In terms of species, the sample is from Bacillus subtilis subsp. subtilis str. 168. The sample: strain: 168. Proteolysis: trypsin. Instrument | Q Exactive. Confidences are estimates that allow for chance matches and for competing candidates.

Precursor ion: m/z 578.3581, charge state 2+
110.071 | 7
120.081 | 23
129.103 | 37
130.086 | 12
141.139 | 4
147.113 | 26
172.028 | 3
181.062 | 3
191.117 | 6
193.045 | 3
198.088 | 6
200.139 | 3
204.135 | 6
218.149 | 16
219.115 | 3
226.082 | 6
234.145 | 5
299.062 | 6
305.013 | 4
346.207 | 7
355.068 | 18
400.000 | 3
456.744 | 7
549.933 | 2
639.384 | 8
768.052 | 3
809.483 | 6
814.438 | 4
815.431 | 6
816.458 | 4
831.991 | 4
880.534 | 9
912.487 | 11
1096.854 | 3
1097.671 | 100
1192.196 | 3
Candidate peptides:
  KALSEPKLAAK (90%)
Mods: none
Formula: C52H94N14O15
Calculated monoisotopic mass: 1154.7023 Da
Precursor error: -0.6 ppm
Protein match: 6-phosphogluconolactonase (pgl, O34499)
Protein positions: 29-39
Organism: Bacillus subtilis
Stretches of unproven order: K1-A2, L3-A9
What each peak is: 129.103 y1-H2O+, 130.086 y1-NH3+, 147.113 y1+, 200.139 b2+, 218.149 y2+